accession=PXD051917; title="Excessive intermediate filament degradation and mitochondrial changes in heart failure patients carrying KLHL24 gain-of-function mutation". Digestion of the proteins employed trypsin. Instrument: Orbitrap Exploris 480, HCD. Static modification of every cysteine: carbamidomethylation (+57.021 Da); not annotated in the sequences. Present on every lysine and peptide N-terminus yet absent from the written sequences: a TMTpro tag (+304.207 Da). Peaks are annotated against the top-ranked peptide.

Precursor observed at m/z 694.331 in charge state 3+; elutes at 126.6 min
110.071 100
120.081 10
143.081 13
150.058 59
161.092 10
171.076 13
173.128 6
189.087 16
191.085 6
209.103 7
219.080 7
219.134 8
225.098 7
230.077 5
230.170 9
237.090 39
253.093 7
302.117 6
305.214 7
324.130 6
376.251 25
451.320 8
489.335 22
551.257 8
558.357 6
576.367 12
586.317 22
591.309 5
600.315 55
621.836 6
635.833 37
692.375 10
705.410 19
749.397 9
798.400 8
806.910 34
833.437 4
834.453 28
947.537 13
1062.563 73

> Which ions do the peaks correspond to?
m/z 150.058: y1 +M
m/z 237.090: y2 +S
m/z 376.251: b1 +A
m/z 489.335: b2 +I
m/z 576.367: b3 +S
m/z 705.410: b4 +E
m/z 834.453: b5 +E
m/z 947.537: b6 +L
m/z 1062.563: b7 +D
m/z 600.315: b8^2 +H
m/z 635.833: b9^2 +A
m/z 692.375: b10^2 +L
m/z 749.397: b11^2 +N
m/z 806.910: b12^2 +D
m/z 219.080: y2-H2O
m/z 558.357: b3-H2O
m/z 591.309: b8-H2O^2
m/z 798.400: b12-NH3^2
m/z 161.092: internal-TS-CO
m/z 171.076: internal-TS-H2O
m/z 189.087: internal-TS
m/z 209.103: internal-HA
m/z 225.098: internal-DH-CO
m/z 230.077: internal-ND
m/z 253.093: internal-DH
m/z 324.130: internal-DHA
m/z 110.071: H immonium
m/z 305.214: tag ion

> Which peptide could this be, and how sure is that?
AISEELDHALNDMTSM
Estimated confidence: confident

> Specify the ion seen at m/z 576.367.
The peak at m/z 576.367 is the ion b3, which here means the first 3 residues (AIS), charge 1+.